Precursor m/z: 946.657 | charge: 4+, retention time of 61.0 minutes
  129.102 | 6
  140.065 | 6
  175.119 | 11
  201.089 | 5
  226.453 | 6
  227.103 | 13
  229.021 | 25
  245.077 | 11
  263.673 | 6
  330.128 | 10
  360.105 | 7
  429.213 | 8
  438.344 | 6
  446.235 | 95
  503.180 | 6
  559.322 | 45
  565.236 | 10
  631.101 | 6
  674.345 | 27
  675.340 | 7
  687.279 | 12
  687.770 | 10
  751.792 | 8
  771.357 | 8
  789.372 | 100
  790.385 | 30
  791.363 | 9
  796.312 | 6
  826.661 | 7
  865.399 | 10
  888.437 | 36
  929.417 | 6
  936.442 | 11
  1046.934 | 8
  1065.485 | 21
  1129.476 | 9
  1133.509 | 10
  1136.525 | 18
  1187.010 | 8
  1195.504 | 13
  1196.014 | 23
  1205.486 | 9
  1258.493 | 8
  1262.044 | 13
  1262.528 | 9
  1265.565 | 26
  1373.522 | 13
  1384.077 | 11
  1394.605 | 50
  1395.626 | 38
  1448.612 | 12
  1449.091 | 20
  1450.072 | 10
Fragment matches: 175.119 [y1+], 446.235 [y4+], 559.322 [y5+], 674.345 [y6+], 789.372 [y7+], 888.437 [y8+], 1046.934 [y19++], 1195.504 [y22++], 865.399 [b8+], 936.442 [b9+], 1065.485 [b10+], 1136.525 [b11+], 1265.565 [b12+], 1394.605 [b13+], 1262.044 [b24++], 1384.077 [b26++], 1448.612 [b27++], 429.213 [y4-NH3+], 771.357 [y7-H2O+], 1187.010 [y22-NH3++], 1196.014 [b23-NH3++], 201.089 [int EA], 227.103 [int EP], 245.077 [int ED], 330.128 [int EAE], 360.105 [int EDD]
Putative peptide: ADVLEAHEAEAEEPEAGKSEAEDDEDEVDDLPSSR
Certainty: 0.90
Other candidates: none in contention
Modifications: none | Monoisotopic mass: 3782.6039 Da | Share of listed intensity explained: 67% | Backbone bonds with an ion: 15 of 34 | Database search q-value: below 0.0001 | Source protein: Kinase suppressor of Ras 1 (KSR1, Q8IVT5) | Protein positions: 551-585 | Species: Homo sapiens | Residues whose order the peaks leave open: A1-E8, P14-A16, G17-D24, E25-D26, P32-S34

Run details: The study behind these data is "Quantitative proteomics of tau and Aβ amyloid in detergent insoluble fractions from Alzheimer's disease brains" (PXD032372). The sample is from Homo sapiens. The proteins were cleaved with trypsin. Instrument and fragmentation method: Orbitrap Eclipse, HCD.